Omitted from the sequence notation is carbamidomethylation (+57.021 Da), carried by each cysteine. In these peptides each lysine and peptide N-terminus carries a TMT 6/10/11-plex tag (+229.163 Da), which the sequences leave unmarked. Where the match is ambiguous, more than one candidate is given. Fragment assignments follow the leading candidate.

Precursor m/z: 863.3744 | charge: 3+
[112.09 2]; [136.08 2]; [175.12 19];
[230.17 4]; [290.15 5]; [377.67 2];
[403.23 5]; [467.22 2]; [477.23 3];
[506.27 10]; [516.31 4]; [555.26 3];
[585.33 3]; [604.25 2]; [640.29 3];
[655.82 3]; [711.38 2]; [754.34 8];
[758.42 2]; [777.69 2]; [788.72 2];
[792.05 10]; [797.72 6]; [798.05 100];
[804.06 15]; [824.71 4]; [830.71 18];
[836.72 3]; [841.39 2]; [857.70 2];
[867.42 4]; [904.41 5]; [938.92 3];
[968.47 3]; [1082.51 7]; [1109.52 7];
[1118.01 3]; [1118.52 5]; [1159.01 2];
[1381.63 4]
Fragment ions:
y1 +R 175.12
y2 +D 290.15
y3 +L 403.23
y4 +L 516.31
y10^2 604.25
b2 +SC 477.23
b3 +Y 640.29
b4 +N 754.34
b5 +L 867.42
b6 +T 968.47
b7 +N 1082.51
b10 +PSD 1381.63
b13^2 +SGR 841.39
y5-H3PO4 585.33
y10-H3PO4^2 555.26
b15-H3PO4^2 904.41
parent-H3PO4^3 830.71
parent-NH3^3 857.70
R-NH3 immonium 112.09
Y immonium 136.08
whole tag 230.17
Proposed sequence: SCYNLTNPSDSGRGS[+79.9663]S[+79.9663]LLDR
Match confidence: 80%
Other possibilities: SCYNLTNPSDS[+79.9663]GRGSS[+79.9663]LLDR, 20%
Source protein: Tetratricopeptide repeat protein 7B (ttc7b, A0A8M3AJW5)
Residues: 616-635

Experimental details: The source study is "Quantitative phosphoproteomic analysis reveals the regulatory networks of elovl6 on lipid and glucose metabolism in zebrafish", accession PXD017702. The sample was sourced from Danio rerio. Sample conditions: material: liver; extract: IMAC phosphopeptide enrichment; tmt mix: wild type and elovl6 knockout livers. The proteins were cleaved with trypsin. Fragment spectra were generated by HCD and measured on Q Exactive Plus.